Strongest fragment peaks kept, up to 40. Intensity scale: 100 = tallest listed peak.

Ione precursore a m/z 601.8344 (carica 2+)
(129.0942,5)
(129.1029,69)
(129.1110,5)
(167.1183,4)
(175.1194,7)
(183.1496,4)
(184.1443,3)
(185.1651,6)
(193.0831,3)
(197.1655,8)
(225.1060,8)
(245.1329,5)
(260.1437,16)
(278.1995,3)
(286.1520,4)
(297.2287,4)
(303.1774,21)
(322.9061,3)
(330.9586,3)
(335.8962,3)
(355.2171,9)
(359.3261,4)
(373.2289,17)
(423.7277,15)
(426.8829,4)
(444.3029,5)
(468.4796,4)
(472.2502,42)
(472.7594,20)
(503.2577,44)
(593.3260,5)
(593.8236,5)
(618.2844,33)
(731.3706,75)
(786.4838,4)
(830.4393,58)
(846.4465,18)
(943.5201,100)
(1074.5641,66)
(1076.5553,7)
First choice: KMLVLDAEQR
Conf.: secure, 99%
Backbone bonds with an ion: 8 of 9
Source protein: Mitogen-activated protein kinase 12 (MAPK12, P53778)
Position in protein: 290-299
Neutral mass: 1201.654 Da
Residues the ladder does not order: A7-E8
Annotated peaks: 175.1194: y1, 245.1329: internal-ML, 260.1437: b2, 286.1520: y2-17, 303.1774: y2, 355.2171: b3-18, 373.2289: b3, 503.2577: y4, 593.3260: prec-17^2+, 593.8236: prec-17^2+ isotope, 618.2844: y5, 731.3706: y6, 830.4393: y7, 943.5201: y8, 1074.5641: y9

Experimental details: The sample material stems from Homo sapiens. Method used for fragmentation: HCD.